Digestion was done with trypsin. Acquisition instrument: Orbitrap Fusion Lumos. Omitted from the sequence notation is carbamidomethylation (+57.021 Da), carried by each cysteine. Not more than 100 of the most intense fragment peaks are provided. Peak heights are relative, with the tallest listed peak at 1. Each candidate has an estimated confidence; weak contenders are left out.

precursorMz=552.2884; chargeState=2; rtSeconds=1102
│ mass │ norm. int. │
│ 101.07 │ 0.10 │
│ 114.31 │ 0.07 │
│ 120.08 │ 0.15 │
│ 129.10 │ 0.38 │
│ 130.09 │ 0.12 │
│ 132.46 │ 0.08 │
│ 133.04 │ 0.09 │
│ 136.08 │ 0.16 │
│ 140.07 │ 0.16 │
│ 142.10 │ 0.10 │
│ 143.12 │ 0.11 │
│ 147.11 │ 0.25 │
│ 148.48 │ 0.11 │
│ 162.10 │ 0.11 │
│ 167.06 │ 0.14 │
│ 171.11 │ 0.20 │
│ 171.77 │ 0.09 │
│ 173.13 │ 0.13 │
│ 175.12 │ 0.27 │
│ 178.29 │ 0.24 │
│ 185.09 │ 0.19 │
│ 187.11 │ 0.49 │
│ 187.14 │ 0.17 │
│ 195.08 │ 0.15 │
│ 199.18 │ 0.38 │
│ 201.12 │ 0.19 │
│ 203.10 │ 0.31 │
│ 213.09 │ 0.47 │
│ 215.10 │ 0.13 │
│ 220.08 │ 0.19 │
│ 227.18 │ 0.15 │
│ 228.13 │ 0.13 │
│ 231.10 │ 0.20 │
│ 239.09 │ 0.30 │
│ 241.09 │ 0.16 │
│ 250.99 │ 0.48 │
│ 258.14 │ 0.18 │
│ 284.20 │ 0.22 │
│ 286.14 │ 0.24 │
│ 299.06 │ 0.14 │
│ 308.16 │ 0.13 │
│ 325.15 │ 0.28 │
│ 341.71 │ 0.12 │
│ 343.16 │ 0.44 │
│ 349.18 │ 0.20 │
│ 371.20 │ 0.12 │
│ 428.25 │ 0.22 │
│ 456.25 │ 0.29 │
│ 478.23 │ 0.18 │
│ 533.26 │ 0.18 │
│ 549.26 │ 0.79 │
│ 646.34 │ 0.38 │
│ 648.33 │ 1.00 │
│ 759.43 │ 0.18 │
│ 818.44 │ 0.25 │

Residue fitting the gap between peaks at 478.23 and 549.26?
Measured gap 71.03 versus residue mass 71.04: a match to alanine (A).

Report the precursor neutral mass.
Subtract 1.00728 from the m/z and multiply the result by 2: 1102.562 Da.

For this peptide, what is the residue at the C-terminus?
Arginine, i.e. R.

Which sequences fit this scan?
1. GDLGLVAESSR, probability 99%

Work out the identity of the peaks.
y1: 175.12
a3: 258.14
int(LGL): 284.20
b3: 286.14
b4-H2O: 325.15
b4: 343.16
y3: 349.18
a5: 428.25
b5: 456.25
y4: 478.23
y5: 549.26
y6: 648.33
y8: 818.44

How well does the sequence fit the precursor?
Compared with the calculated m/z (552.2882), the error amounts to +0.4 ppm.

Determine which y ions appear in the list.
y1, y3, y4, y5, y6 and y8.